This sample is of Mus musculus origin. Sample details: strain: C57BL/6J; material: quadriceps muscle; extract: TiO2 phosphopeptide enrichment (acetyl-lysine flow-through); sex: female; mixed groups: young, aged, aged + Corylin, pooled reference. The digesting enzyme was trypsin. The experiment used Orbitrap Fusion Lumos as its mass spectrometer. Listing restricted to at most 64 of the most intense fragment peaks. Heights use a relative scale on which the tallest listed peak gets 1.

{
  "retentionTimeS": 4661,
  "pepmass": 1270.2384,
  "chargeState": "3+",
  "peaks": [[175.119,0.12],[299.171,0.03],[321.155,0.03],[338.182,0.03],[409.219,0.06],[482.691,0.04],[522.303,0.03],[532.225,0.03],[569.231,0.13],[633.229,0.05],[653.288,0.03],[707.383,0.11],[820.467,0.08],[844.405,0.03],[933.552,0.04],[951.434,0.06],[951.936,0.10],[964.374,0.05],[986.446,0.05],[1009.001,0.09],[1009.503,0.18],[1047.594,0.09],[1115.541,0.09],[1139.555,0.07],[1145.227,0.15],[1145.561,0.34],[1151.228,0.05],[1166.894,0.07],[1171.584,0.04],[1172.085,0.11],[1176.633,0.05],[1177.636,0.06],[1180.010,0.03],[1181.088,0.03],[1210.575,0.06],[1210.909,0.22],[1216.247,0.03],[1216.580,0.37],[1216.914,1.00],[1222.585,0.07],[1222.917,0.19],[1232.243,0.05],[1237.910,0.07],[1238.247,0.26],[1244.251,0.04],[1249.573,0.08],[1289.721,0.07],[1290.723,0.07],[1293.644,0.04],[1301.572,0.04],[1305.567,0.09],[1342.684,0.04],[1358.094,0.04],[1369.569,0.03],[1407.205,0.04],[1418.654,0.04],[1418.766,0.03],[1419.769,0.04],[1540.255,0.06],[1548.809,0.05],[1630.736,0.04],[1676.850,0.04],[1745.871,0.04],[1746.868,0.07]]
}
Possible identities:
#1 (+42.01)-GDM(+15.99)RDHEEVLEIPDRDS(+79.97)EEELENIIGQIAYR - very high
PTMs: acetylation on the N-terminus, oxidation on M3 and phosphorylation on S17
Formula: C156H247N44O63PS
Calculated monoisotopic mass: 3807.6935 Da
Intensity explained: 33%
Bonds covered: 14 of 30
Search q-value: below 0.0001
Protein: Band 3 anion transport protein (Slc4a1, P04919)
Protein positions: 2-32
Peaks accounted for:
- 175.119: y1
- 321.155: y2-17
- 338.182: y2
- 409.219: y3
- 522.303: y4
- 569.231: b5-64
- 633.229: b5
- 707.383: y6
- 820.467: y7
- 933.552: y8
- 964.374: b8-64
- 1009.001: y17-98^2
- 1009.503: y17-98^2 iso1
- 1047.594: y9
- 1171.584: y20-98^2
- 1172.085: y20-98^2 iso1
- 1176.633: y10
- 1177.636: y10 iso1
- 1289.721: y11
- 1290.723: y11 iso1
- 1305.567: b11-64
- 1369.569: b11
- 1418.654: b12-64
- 1418.766: y12
- 1419.769: y12 iso1
- 1630.736: b14-64
- 1676.850: y14
- 1745.871: y15-98
- 1746.868: y15-98 iso1